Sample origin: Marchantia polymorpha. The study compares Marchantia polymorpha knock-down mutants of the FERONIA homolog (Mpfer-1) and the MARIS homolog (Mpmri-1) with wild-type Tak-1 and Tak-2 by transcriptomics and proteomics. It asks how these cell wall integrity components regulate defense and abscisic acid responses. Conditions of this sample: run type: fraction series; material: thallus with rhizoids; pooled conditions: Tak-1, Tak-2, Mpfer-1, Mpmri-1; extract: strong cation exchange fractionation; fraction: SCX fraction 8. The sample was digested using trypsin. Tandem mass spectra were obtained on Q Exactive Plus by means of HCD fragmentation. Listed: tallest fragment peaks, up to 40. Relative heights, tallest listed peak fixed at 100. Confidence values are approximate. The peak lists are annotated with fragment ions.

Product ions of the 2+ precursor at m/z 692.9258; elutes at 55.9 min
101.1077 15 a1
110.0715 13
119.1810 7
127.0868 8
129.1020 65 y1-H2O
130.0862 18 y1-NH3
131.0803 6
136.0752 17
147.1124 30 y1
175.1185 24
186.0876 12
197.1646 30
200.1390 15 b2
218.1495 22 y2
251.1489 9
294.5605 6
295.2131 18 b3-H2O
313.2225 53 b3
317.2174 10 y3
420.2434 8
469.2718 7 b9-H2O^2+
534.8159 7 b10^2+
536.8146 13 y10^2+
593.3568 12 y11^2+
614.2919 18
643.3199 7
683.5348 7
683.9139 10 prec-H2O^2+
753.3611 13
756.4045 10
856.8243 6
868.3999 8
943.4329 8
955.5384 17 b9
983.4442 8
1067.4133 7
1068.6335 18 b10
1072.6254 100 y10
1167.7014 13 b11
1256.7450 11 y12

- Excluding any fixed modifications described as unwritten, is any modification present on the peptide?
  Nope.

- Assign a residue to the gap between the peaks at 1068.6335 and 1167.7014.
  It works out to 99.0679, which fits valine (V) (residue mass 99.0684).

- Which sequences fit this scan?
  KALPETTTLIVAK
Confidence in the match: confident, 99%

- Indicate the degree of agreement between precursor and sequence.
  Error +2.4 ppm vs. calculated m/z 692.9241.

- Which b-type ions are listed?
  b2, b3, b9, b10 and b11.

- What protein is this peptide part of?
  Large ribosomal subunit protein uL10c (AXG93_1544s1130, A0A176VQZ5), residues 105 to 117 (not unique: other genes encoding it, 1).

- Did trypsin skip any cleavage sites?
  The missed-cleavage count is 1, with no cut after K1.